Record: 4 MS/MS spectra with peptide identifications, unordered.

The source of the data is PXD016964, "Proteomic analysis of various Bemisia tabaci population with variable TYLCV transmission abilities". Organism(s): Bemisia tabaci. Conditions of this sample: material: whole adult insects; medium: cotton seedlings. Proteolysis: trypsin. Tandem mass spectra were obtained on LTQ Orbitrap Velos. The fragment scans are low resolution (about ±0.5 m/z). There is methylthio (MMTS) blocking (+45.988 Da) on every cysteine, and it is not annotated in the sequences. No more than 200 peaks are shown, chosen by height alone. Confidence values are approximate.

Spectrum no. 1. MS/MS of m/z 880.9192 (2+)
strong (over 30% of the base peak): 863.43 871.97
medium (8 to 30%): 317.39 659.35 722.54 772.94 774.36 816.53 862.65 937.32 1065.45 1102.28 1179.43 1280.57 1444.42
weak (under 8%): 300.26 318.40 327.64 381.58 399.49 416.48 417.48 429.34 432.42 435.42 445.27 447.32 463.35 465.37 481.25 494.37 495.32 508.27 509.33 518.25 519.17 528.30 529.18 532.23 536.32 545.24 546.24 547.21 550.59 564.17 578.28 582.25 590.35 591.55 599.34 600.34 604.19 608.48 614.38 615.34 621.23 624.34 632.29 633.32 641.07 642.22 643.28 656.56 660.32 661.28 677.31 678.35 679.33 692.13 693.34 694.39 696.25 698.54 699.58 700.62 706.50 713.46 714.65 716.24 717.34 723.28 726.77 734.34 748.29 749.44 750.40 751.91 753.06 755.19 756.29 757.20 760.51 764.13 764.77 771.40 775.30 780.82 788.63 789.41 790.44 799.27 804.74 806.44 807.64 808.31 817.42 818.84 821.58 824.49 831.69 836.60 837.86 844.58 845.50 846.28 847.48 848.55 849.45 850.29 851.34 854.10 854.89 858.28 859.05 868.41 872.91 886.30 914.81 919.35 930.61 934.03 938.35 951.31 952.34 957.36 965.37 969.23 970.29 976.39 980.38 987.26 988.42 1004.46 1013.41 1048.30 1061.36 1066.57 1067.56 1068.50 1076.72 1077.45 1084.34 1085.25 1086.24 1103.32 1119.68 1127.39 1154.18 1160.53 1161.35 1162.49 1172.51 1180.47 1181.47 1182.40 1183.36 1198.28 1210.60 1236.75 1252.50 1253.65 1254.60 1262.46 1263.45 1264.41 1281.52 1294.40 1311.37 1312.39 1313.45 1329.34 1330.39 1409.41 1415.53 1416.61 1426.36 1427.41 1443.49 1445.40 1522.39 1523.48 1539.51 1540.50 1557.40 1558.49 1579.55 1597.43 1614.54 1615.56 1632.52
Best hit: ESTYTNKYDNIDLGK
Probability correct: 99%
Competing matches: none in contention
Theoretical neutral mass: 1759.8265 Da
Mass error: -1.5 ppm
Backbone bonds with an ion: 12 of 14
Precursor neutral mass: 1759.824 Da
Peak assignments: 317.39: y3, 528.30: y5-NH3, 529.18: y5-NH3 13C, 545.24: y5, 564.17: b5-H2O, 659.35: y6, 660.32: y6 13C, 722.54: y12 2+, 772.94: y13 2+, 774.36: y7, 775.30: y7 13C, 816.53: y14 2+, 824.49: b7, 871.97: prec-H2O 2+, 937.32: y8, 938.35: y8 13C, 969.23: b8-H2O, 987.26: b8, 988.42: b8 13C, 1065.45: y9, 1066.57: y9 13C, 1084.34: b9-H2O, 1102.28: b9, 1103.32: b9 13C, 1162.49: y10-NH3, 1179.43: y10, 1180.47: y10 13C, 1280.57: y11, 1281.52: y11 13C, 1311.37: b11-H2O, 1312.39: b11-NH3, 1313.45: b11-NH3 13C, 1329.34: b11, 1330.39: b11 13C, 1427.41: b12-NH3, 1444.42: b12, 1445.40: b12 13C, 1540.50: b13-NH3

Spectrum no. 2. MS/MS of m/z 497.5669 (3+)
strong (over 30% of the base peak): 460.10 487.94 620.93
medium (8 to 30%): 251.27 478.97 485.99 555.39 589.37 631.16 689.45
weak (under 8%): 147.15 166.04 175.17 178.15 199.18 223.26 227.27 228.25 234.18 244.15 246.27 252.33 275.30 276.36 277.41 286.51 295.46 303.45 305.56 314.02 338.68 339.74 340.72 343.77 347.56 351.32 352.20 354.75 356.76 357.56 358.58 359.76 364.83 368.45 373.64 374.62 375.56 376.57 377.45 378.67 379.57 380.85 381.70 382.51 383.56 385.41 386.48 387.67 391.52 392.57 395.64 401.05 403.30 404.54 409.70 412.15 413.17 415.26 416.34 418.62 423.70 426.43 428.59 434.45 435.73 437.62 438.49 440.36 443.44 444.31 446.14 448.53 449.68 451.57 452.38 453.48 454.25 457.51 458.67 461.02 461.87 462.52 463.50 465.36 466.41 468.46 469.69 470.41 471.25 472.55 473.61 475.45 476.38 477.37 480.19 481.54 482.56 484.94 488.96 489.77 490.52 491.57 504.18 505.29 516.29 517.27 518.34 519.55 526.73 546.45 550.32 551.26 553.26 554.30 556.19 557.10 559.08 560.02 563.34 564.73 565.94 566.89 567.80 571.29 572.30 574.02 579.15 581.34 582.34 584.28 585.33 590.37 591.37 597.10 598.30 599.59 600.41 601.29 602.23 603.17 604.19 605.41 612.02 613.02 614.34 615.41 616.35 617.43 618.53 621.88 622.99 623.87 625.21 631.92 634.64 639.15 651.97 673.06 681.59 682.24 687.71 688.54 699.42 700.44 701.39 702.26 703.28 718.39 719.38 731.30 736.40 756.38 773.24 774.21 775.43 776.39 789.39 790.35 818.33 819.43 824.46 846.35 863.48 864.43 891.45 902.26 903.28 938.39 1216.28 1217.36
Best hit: IHMGNCAENTVKK
Probability correct: 99%
Competing matches: none in contention
Theoretical neutral mass: 1489.6840 Da
Mass error: -3.4 ppm
Backbone bonds with an ion: 8 of 12
Precursor neutral mass: 1489.679 Da
Peak assignments: 251.27: b2, 460.10: y12 3+, 475.45: y4, 555.39: y10 2+, 559.08: b10 2+, 589.37: y5, 620.93: y11 2+, 689.45: y12 2+, 702.26: b6, 703.28: b6 13C, 718.39: y6, 719.38: y6 13C, 773.24: b7, 774.21: b7 13C

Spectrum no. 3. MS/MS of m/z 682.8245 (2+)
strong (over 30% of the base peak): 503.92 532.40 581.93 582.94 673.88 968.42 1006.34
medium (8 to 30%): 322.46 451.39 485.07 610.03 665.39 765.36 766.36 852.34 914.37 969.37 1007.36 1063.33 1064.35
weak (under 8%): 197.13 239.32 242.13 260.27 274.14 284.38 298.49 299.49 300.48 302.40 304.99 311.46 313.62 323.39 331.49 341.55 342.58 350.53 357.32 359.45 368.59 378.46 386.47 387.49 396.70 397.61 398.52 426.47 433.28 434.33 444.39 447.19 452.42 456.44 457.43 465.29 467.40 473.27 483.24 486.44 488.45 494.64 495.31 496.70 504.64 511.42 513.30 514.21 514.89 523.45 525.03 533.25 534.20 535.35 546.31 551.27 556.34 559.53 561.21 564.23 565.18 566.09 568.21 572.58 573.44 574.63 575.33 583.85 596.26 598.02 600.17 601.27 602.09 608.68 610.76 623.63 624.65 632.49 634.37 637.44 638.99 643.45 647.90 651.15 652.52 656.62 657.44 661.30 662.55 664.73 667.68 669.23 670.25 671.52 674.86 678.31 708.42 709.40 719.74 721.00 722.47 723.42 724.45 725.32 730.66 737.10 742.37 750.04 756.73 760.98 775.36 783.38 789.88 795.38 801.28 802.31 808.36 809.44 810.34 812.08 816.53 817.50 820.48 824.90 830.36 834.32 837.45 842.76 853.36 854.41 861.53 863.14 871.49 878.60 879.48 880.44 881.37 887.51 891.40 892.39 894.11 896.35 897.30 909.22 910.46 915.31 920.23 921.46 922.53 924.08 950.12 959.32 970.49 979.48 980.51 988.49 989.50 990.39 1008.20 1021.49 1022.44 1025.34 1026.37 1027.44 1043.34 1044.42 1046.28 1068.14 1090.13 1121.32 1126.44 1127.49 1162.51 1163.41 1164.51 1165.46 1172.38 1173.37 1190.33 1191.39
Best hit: SDVGPGSSNLEFR
Probability correct: 99%
Competing matches: none in contention
Theoretical neutral mass: 1363.6368 Da
Mass error: -1.7 ppm
Backbone bonds with an ion: 9 of 12
Precursor neutral mass: 1363.634 Da
Peak assignments: 451.39: y3, 452.42: y3 13C, 503.92: y9 2+, 513.30: b6, 532.40: y10 2+, 564.23: y4, 565.18: y4 13C, 581.93: y11 2+, 600.17: b7, 601.27: b7 13C, 661.30: y5-NH3, 669.23: b8-H2O, 670.25: b8-H2O 13C, 673.88: prec-H2O 2+, 765.36: y6, 766.36: y6 13C, 852.34: y7, 853.36: y7 13C, 897.30: b10-NH3, 914.37: b10, 915.31: b10 13C, 1006.34: y9, 1007.36: y9 13C, 1043.34: b11, 1044.42: b11 13C, 1063.33: y10, 1064.35: y10 13C, 1190.33: b12, 1191.39: b12 13C

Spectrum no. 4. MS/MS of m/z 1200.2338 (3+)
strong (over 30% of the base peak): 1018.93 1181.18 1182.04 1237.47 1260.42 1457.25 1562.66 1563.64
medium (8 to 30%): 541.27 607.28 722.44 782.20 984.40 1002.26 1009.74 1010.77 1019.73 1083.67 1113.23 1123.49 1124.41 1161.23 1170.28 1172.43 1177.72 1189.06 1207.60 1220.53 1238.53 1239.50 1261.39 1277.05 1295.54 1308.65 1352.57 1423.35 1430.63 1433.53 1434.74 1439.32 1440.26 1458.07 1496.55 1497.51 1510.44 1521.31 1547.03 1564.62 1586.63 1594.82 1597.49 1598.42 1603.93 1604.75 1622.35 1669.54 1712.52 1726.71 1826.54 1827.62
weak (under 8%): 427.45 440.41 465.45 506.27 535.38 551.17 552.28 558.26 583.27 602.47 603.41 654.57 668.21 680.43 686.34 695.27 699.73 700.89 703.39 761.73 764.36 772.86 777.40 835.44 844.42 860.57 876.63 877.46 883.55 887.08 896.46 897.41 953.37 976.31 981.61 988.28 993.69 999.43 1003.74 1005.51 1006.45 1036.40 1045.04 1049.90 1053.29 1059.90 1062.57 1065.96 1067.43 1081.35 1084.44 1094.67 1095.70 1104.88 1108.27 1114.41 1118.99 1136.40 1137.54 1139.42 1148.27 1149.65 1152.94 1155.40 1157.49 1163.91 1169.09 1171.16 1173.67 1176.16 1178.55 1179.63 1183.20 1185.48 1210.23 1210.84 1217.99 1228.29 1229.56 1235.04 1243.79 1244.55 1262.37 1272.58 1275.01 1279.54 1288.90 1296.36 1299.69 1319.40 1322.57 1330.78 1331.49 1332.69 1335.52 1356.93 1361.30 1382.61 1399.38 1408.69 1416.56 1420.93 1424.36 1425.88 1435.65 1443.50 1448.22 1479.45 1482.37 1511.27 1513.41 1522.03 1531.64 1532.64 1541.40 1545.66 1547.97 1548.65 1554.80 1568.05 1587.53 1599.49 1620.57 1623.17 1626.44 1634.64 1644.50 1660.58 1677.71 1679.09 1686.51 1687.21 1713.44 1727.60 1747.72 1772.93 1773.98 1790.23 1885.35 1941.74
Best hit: NIQAMKPLLNNPVEPINDSSYFECLDTIMDK
Probability correct: 99%
Competing matches: none in contention
Theoretical neutral mass: 3597.6863 Da
Mass error: -1.9 ppm
Backbone bonds with an ion: 24 of 30
Precursor neutral mass: 3597.680 Da
Peak assignments: 607.28: y5, 984.40: y8, 1009.74: y17-H2O 2+, 1018.93: y17 2+, 1083.67: y18 2+, 1113.23: y9, 1114.41: y9 13C, 1123.49: b10, 1170.28: b21 2+, 1172.43: y20-H2O 2+, 1181.18: y20 2+, 1220.53: b11-NH3, 1237.47: b11, 1260.42: y10, 1261.39: y10 13C, 1295.54: y22 2+, 1352.57: y23 2+, 1423.35: y11, 1424.36: y11 13C, 1433.53: b13, 1439.32: b25 2+, 1457.25: y25 2+, 1496.55: b26 2+, 1510.44: y12, 1511.27: y12 13C, 1521.31: y26 2+, 1545.66: b14-NH3, 1547.03: b27 2+, 1562.66: b14, 1563.64: b14 13C, 1586.63: y27 2+, 1594.82: b28-H2O 2+, 1597.49: y13, 1598.42: y13 13C, 1603.93: b28 2+, 1622.35: y28 2+, 1669.54: b29 2+, 1712.52: y14, 1713.44: y14 13C, 1726.71: b30 2+, 1826.54: y15, 1827.62: y15 13C